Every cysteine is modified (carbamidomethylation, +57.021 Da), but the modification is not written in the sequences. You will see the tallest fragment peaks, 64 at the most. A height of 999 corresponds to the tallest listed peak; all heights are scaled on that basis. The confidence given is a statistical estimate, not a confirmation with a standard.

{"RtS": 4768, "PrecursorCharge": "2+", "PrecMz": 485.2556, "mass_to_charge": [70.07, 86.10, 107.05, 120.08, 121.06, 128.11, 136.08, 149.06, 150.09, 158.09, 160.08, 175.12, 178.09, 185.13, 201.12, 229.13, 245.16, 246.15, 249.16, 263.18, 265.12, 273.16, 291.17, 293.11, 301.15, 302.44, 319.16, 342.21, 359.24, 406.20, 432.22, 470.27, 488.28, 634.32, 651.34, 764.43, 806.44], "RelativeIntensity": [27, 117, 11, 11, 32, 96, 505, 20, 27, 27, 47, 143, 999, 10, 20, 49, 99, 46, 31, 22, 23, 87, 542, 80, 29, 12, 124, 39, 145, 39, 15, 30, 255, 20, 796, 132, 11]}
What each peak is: 175.12 -> y1 +R, 246.15 -> y2 +A, 359.24 -> y3 +I, 488.28 -> y4 +E, 651.34 -> y5 +Y, 764.43 -> y6 +L, 319.16 -> b2 +[+42.0106]-YL, 158.09 -> y1-17, 229.13 -> y2-17, 342.21 -> y3-17, 470.27 -> y4-18, 634.32 -> y5-17, 301.15 -> b2-18, 178.09 -> a1, 291.17 -> a2, 185.13 -> int. IA, 265.12 -> int. YE-28, 293.11 -> int. YE, 406.20 -> int. LYE, 86.10 -> Imm-L/I, 136.08 -> Imm-Y
Sequence: [+42.0106]-YLYEIAR
How sure: 85%
Other contenders: anything else (confidence 15%)
Chemical formula: C46H68N10O13
Theoretical neutral mass: 968.4967 Da
Error: -0.1 ppm
Share of listed intensity explained: 88%
Bonds covered: 6 of 6
Observed mass: 968.497 Da
Order not fixed by the main ion series: none

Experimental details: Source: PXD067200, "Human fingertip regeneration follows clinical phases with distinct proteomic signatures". The sample was obtained from Homo sapiens. Conditions of this sample: material: wound fluid; clinical group: fingertip amputation wound; treatment: silicone finger cap. Peptides were generated by digestion with trypsin. Acquisition was done on Q Exactive HF.